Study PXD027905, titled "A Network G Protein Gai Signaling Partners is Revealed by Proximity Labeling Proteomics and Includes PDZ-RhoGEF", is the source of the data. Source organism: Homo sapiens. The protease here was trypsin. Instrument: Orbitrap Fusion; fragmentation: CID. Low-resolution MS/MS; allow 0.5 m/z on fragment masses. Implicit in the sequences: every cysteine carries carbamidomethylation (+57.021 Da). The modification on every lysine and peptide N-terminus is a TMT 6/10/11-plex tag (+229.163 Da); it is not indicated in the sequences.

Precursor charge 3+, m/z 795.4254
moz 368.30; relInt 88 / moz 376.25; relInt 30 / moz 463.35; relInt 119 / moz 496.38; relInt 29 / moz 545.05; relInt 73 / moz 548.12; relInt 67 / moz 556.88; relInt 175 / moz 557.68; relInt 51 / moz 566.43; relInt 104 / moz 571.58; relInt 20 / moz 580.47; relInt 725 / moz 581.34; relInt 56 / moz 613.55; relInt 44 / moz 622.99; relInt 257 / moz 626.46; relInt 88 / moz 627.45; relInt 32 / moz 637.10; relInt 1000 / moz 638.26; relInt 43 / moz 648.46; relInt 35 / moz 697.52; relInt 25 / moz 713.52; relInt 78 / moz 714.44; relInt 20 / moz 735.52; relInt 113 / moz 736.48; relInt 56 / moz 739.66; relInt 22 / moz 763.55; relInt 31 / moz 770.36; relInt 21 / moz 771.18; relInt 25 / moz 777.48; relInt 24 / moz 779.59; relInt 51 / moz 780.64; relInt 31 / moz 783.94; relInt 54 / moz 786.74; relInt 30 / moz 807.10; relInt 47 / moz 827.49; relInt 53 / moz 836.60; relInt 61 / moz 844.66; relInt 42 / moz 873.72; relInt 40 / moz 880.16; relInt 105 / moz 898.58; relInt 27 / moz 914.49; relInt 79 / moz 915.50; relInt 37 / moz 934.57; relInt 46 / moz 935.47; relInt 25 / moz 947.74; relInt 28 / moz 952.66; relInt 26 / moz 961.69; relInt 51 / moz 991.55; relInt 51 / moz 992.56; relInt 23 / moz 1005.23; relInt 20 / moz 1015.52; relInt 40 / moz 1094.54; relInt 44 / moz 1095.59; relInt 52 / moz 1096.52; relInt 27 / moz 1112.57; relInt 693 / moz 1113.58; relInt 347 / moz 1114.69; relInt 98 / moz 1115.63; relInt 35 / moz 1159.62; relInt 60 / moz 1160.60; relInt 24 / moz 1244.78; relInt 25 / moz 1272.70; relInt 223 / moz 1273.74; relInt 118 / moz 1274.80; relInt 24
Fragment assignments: y(1) +K (376.25); y(2) +S (463.35); y(3) +Y (626.46); y(4) +S (713.52); y(5) +N (827.49); y(6) +S (914.49); y(7) +T (1015.52); y(8) +P (1112.57); y(8)^2 (556.88); y(9)^2 +I (613.55); y(11)^2 +PA (697.52); b(4) (735.52); b(4)^2 (368.30); b(6) +QA (934.57); b(7) +G (991.55); b(9) +PA (1159.62); b(9)^2 (580.47); b(10) +I (1272.70); b(10)^2 (637.10); b(13)^2 +PTS (779.59); b(14)^2 +N (836.60); b(15)^2 +S (880.16); b(16)^2 +Y (961.69); b(17)^2 +S (1005.23); y(8)-17 (1095.59); y(3) isotope (627.45); y(4) isotope (714.44); b(4) isotope (736.48); y(6) isotope (915.50); b(6) isotope (935.47); b(7) isotope (992.56); y(8)-17 isotope (1096.52); y(8) isotope (1113.58); b(9) isotope (1160.60); b(10) isotope (1273.74)
Candidate: RFSDQAGPAIPTSNSYSK (0.99)
Molecular formula: C99[13C]8H168N26[15N]2O33
Calculated monoisotopic mass: 2383.2538 Da
Precursor mass error: +0.3 ppm
Backbone bonds with an ion: 12 of 17
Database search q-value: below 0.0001
Source protein: Isoform 13 of Serine/threonine-protein kinase MARK2 (MARK2, Q7KZI7-13)
Order not fixed by the main ion series: R1-D4, Q5-A6, P8-A9